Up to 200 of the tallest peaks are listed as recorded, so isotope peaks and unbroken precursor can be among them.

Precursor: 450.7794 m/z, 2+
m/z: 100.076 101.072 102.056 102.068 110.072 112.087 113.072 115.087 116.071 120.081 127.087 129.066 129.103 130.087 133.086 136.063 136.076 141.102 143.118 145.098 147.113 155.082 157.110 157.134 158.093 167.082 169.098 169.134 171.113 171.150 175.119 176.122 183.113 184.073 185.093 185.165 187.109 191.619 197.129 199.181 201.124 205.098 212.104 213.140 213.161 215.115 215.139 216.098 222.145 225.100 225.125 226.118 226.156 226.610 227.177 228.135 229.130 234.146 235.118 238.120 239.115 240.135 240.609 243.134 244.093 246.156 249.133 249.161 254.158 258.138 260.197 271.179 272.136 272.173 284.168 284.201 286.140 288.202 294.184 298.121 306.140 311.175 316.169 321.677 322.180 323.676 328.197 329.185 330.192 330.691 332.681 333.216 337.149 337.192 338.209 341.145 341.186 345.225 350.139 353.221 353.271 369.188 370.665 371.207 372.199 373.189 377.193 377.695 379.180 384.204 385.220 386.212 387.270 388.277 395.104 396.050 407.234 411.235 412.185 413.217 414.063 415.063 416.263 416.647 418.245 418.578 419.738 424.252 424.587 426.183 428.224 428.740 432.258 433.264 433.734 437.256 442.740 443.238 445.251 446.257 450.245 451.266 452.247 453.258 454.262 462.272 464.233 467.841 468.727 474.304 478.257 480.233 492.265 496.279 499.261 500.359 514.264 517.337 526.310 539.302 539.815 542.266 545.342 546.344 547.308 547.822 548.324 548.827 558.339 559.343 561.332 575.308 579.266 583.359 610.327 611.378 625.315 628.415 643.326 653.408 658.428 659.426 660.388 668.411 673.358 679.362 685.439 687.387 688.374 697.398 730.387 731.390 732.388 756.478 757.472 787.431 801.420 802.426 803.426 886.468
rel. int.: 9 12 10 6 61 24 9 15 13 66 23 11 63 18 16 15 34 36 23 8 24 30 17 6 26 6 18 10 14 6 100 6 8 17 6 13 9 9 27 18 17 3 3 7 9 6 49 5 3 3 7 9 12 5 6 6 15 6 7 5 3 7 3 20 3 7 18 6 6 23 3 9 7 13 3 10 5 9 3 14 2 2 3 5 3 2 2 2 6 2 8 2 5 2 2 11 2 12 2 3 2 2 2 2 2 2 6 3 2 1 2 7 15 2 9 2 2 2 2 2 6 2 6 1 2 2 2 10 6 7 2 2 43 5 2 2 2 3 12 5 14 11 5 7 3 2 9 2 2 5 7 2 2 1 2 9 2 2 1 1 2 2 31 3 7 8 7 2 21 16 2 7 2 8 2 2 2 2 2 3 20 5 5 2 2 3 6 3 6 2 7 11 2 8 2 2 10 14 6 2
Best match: ELLLSVAR (0.99)
PTMs: none
Molecular formula: C40H73N11O12
Error: +0.3 ppm
Bonds covered: 6 of 7
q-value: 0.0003
Species: Neurospora crassa
Precursor neutral mass: 899.544 Da
Residues the ladder does not order: E1-L2
Annotation:
102.06  a1
112.09  Imm-R-NH3
157.11  y1-H2O
158.09  y1-NH3
175.12  y1
176.12  y1+i
215.14  a2
225.13  b2-H2O
229.13  y2-NH3
243.13  b2
246.16  y2
328.20  y3-NH3
338.21  b3-H2O
345.23  y3
432.26  y4
433.26  y4+i
545.34  y5
546.34  y5+i
658.43  y6
659.43  y6+i

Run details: Sampled organism(s): Neurospora crassa. Sample conditions: strain: FGSC 2489; genotype: wild type; medium: Vogel's salts, pre-grown on 2% sucrose; treatment: glucomannodextrins; dose: 2 mM; time: 2 minute; extract: IMAC phosphopeptide enrichment. Digestion protease: trypsin. Tandem mass spectra were obtained on Q Exactive.